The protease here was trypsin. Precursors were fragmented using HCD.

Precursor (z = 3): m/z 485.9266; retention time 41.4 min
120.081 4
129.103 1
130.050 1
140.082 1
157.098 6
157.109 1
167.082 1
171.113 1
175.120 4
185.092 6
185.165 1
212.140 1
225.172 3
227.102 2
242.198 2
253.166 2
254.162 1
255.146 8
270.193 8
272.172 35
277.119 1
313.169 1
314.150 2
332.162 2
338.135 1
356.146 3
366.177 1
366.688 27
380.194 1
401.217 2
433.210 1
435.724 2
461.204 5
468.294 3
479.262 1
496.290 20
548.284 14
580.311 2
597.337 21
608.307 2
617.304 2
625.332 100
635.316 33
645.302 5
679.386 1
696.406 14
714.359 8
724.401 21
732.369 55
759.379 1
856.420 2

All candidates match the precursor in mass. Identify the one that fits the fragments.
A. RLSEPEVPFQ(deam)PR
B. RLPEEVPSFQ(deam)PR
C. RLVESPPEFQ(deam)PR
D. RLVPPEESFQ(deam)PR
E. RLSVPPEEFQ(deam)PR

Selected: B, RLPEEVPSFQ(deam)PR. How many b and y ions match? 5 for A, 12 for B, 5 for C, 6 for D and 5 for E.

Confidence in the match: near certain
Ion assignments:
b5 625.332
y6 732.369
y2 272.172
y5 635.316
y6++ 366.688
b6 724.401
a5 597.337
b4 496.290
a6 696.406
y4 548.284
y6-H2O 714.359
b2 270.193
y2-NH3 255.146
internal PS 185.092
internal PS-CO 157.098
internal PSFQ(deam) 461.204
y1 175.120
F immonium 120.081
a4 468.294
internal PEE 356.146
y3 401.217
b5-NH3 608.307
b2-NH3 253.166
internal PSF 332.162
internal PSF-H2O 314.150
internal PE 227.102
a2 242.198
y5-H2O 617.304
internal PS-H2O 167.082
b4-NH3 479.262
internal FQ(deam) 277.119
y1-H2O 157.109
internal PEE-H2O 338.135
y2-H2O 254.162
b5++ 313.169